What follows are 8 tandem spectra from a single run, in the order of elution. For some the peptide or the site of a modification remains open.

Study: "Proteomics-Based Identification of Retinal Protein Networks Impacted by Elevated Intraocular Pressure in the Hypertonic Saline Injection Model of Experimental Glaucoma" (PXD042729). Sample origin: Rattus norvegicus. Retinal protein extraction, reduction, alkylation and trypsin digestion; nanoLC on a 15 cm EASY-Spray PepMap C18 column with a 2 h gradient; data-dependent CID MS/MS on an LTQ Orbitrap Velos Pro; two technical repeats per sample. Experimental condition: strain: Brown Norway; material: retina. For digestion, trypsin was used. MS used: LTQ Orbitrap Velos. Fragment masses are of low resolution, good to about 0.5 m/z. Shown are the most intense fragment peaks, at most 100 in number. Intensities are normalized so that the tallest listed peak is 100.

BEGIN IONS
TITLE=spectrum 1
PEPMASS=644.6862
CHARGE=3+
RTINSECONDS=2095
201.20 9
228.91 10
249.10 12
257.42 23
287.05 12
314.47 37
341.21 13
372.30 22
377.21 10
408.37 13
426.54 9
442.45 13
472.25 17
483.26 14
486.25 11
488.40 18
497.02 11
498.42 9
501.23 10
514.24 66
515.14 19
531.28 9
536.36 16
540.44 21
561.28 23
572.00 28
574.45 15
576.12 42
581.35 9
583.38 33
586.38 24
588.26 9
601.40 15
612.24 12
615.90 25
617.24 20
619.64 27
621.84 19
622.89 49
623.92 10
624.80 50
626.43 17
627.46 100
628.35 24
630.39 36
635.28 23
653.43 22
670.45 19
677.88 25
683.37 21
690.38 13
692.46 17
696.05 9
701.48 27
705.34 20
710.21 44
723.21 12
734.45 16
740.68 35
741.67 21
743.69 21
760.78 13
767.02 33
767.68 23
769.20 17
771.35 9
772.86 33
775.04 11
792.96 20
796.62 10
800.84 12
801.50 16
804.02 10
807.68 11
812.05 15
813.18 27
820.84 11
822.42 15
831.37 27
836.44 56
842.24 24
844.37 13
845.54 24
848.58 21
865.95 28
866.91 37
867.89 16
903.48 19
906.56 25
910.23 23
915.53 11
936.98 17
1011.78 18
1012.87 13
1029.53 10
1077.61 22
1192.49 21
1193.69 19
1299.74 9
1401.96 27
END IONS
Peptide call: LSAESEGKLNYILPLER (very high)
Molecular formula: C86H142N22O28
Peak labels: y5 at 627.46; y4 at 514.24; b13²⁺ at 710.21; y5²⁺ at 314.47; y15²⁺ at 866.91; y6 at 740.68; y5+i at 628.35; y16²⁺ at 910.23; b12²⁺ at 653.43; y6+i at 741.67; b6 at 617.24; y4+i at 515.14; y7 at 903.48; b5 at 488.40; y12²⁺ at 723.21; b9 at 915.53; b10 at 1029.53; b2 at 201.20

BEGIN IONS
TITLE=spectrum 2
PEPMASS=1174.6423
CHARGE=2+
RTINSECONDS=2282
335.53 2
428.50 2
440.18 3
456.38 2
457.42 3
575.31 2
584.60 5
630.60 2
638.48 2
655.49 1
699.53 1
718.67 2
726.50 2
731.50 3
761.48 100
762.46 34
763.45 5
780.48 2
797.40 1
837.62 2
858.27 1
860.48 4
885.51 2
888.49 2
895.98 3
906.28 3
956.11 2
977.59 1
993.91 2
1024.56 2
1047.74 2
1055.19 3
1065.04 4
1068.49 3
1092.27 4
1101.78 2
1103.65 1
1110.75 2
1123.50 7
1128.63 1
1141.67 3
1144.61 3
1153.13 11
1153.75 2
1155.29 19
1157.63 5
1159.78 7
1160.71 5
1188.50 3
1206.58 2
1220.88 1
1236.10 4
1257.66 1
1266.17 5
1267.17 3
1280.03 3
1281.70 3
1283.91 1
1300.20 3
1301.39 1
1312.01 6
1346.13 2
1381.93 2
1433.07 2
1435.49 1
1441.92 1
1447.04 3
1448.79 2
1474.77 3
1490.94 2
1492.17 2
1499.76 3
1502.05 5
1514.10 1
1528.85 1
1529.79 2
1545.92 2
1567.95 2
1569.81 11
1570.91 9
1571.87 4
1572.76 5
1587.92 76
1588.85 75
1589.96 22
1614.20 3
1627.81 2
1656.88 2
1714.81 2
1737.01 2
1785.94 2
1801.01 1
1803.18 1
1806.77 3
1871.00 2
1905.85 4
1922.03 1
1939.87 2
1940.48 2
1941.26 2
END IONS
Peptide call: RPGTLSPQPLLSPQDPAALSFR (high)
Molecular formula: C105H170N30O31
Peak labels: y7 at 761.48; b15 at 1587.92; b15+i at 1588.85; y7+i at 762.46; b15-H2O at 1569.81; y11 at 1188.50; a16 at 1656.88; y5-H2O at 575.31

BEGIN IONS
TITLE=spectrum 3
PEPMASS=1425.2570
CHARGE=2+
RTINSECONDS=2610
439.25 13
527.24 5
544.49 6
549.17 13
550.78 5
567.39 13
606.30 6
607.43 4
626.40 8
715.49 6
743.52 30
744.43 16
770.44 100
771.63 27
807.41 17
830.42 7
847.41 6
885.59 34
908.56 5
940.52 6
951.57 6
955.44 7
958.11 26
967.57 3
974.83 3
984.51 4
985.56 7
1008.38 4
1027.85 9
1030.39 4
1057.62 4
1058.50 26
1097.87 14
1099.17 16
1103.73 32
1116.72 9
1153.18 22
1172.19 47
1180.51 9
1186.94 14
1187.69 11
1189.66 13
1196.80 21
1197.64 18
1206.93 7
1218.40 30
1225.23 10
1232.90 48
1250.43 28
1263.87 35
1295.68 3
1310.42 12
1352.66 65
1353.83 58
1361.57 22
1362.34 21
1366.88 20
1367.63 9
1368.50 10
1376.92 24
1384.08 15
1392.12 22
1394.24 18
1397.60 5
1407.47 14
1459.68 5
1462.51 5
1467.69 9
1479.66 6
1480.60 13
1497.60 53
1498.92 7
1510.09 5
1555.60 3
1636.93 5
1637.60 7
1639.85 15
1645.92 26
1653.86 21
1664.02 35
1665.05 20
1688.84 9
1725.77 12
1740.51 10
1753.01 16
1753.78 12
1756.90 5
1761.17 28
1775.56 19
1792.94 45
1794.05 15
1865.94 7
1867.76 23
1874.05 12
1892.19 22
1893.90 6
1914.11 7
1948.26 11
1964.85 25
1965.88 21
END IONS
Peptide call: DYIDHVSQVEPVDGVVLVDPELVKGK (very high)
Molecular formula: C128H205N31O42
Peak labels: y7 at 770.44; y13 at 1352.66; y13+i at 1353.83; b13 at 1497.60; y22²⁺ at 1172.19; y17 at 1792.94; y16 at 1664.02; y8 at 885.59; y21²⁺ at 1103.73; b6 at 743.52; y7+i at 771.63; y16-H2O at 1645.92; b18 at 1964.85; y18 at 1892.19; b18+i at 1965.88; b15 at 1653.86; y11 at 1196.80; y16+i at 1665.05; y11+i at 1197.64; b6+i at 744.43; b16 at 1753.01; y17+i at 1794.05; b13-NH3 at 1480.60; y18-H2O at 1874.05; y14 at 1467.69; b5-H2O at 626.40; b17 at 1865.94; b7 at 830.42; b13-H2O at 1479.66; a6 at 715.49; y5 at 544.49; b8-H2O at 940.52; y5-NH3 at 527.24; b9 at 1057.62; y9 at 984.51; y12 at 1295.68; y9-NH3 at 967.57

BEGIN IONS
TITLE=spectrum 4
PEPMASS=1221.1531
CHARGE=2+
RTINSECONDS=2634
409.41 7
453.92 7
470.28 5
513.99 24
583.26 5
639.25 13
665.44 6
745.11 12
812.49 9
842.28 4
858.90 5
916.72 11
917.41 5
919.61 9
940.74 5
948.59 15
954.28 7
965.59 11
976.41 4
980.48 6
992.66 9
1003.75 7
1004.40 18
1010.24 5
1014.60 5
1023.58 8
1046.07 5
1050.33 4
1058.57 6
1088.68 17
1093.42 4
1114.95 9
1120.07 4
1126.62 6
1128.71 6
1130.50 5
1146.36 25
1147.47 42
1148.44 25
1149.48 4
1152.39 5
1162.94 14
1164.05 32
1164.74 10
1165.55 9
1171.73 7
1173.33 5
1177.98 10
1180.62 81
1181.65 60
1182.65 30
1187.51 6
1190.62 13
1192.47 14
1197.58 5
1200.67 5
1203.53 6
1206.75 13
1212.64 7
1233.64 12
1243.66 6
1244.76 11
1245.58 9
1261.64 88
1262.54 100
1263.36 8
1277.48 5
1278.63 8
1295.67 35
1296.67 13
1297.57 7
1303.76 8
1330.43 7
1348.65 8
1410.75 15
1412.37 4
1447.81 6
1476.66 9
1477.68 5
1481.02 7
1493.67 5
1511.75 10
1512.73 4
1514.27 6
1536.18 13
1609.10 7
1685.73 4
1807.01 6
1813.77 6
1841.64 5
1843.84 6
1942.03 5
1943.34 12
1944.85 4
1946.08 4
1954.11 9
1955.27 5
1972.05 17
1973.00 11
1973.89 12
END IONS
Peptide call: VNLGVGAYRTDDSQPWVLPVVR (very high)
Molecular formula: C110H173N31O32
Peak labels: b12 at 1261.64; y10 at 1180.62; y10+i at 1181.65; y11 at 1295.67; b18 at 1972.05; y12 at 1410.75; y8-NH3 at 948.59; y11+i at 1296.67; a12 at 1233.64; b18+i at 1973.00; y8 at 965.59; y13 at 1511.75; b14 at 1476.66; b13 at 1348.65; y11-NH3 at 1278.63; y21²⁺ at 1171.73; b11-H2O at 1128.71; b12-H2O at 1243.66; y6-NH3 at 665.44; b10-NH3 at 1014.60; y4 at 470.28; y17-NH3 at 1942.03; b14+i at 1477.68; y13-H2O at 1493.67; y13+i at 1512.73

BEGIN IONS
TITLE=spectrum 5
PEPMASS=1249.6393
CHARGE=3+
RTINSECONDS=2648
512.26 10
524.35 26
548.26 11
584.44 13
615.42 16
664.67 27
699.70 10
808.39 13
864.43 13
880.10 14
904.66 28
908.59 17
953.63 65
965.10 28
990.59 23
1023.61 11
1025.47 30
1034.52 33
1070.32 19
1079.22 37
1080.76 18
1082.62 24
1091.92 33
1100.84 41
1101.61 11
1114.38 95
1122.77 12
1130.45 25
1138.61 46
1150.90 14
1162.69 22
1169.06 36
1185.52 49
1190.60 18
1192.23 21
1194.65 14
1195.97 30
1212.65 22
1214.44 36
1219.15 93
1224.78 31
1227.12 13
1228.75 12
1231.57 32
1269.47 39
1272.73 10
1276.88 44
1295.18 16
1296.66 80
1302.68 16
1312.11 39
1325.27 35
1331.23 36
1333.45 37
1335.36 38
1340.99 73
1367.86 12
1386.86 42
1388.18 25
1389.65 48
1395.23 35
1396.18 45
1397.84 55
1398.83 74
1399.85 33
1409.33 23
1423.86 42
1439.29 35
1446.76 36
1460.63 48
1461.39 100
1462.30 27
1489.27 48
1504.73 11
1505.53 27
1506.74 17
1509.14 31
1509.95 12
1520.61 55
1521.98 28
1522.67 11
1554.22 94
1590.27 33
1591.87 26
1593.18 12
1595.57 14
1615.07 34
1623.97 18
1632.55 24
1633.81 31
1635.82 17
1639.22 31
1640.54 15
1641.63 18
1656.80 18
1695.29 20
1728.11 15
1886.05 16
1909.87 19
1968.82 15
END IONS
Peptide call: DILQTAWLQGGLAHKPAPEEAPPDEEPPKEVLAEA (high)
Molecular formula: C168H260N42O55
Peak labels: b21²⁺ at 1114.38; b12 at 1296.66; y9 at 953.63; y14 at 1520.61; b26²⁺ at 1397.84; y28²⁺ at 1460.63; y13 at 1423.86; b25²⁺ at 1333.45; y31²⁺ at 1639.22; y15 at 1591.87; y10 at 1082.62; b22²⁺ at 1162.69; y22²⁺ at 1190.60; y11-NH3 at 1194.65; b13 at 1367.86; b14 at 1504.73

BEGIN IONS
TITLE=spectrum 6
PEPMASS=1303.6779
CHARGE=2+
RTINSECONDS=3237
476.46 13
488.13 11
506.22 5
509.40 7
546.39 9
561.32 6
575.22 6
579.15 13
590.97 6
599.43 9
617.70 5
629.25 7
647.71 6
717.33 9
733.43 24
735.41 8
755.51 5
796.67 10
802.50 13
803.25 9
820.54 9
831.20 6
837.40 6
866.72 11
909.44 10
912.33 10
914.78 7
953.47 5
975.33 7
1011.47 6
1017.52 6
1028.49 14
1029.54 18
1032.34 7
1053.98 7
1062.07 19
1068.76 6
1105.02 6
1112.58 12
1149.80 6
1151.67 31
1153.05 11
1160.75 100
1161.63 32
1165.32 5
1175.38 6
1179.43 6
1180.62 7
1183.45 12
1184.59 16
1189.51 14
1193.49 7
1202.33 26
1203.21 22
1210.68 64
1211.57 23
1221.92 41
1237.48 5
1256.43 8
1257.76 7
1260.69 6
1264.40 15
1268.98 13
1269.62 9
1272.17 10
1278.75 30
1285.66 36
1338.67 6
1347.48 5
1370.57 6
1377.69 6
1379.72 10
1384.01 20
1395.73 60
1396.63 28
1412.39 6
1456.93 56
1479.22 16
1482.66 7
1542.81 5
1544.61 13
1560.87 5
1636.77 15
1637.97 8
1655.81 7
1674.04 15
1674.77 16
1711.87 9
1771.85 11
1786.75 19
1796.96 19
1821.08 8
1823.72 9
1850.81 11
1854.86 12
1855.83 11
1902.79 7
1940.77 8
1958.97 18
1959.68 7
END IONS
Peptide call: none found

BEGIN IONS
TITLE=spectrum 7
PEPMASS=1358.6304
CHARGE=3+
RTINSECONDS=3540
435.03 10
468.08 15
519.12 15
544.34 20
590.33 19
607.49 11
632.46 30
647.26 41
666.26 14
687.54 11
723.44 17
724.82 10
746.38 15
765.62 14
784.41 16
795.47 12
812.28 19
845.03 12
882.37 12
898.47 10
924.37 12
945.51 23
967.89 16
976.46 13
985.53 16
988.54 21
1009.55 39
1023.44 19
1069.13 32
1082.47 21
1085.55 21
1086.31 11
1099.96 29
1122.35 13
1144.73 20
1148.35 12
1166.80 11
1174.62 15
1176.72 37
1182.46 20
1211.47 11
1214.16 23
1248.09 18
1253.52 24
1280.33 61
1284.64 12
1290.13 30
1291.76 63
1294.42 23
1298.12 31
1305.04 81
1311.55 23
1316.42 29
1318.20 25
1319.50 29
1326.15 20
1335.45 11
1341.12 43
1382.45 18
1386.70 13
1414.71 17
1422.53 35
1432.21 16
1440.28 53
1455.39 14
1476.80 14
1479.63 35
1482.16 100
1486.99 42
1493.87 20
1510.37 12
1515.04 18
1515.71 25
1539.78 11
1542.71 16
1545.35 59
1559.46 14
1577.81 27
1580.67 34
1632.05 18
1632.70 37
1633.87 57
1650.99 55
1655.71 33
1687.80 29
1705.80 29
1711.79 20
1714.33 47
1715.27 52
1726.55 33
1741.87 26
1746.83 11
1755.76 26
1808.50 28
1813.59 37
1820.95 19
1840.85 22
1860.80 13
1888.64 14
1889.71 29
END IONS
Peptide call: MADSGGQPQLTQPGKLTEAFKYFVQGMGYMASSC(cam)MTR (high)
Molecular formula: C175H273N47O55S5
Peak labels: y27²⁺ at 1545.35; y30²⁺ at 1714.33; b7 at 647.26; y13 at 1479.63; b24²⁺ at 1298.12; b13 at 1311.55; y11 at 1294.42; y18²⁺ at 1082.47; y20²⁺ at 1182.46; y7 at 812.28; b30²⁺ at 1632.05; y24²⁺ or b26-NH3²⁺ at 1382.45; b10 at 985.53; b6 at 519.12; y16 at 1888.64

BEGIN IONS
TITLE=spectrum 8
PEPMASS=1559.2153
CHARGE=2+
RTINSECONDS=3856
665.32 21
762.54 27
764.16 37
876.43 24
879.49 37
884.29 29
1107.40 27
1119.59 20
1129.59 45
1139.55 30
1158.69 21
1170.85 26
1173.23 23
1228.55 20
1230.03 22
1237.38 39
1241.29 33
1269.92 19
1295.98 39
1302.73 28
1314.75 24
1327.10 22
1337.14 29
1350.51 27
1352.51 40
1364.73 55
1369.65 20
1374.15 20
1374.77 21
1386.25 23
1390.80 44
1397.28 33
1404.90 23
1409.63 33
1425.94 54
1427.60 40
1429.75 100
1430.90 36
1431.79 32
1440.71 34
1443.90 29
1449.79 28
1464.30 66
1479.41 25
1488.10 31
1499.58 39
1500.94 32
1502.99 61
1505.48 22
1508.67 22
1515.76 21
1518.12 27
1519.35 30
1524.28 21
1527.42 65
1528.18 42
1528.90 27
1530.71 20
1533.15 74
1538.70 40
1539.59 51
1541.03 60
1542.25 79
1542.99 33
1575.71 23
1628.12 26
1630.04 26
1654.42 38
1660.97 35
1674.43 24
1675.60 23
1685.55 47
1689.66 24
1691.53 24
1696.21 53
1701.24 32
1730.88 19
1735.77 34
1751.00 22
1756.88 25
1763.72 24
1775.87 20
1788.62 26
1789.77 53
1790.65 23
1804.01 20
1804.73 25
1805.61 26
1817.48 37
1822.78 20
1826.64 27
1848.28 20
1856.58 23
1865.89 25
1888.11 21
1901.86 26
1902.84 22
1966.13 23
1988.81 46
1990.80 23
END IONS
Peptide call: LM(ox)SANASDLPLSIEC(cam)FMNDIDVSGTMNR (high)
Molecular formula: C128H209N35O47S4
Peak labels: y17 at 1988.81; b11 at 1129.59; y12 at 1352.51; y13 at 1499.58; y7 at 764.16; y8 at 879.49; y10 at 1107.40; y16 at 1901.86; y15 at 1788.62; y16+i at 1902.84; y6 at 665.32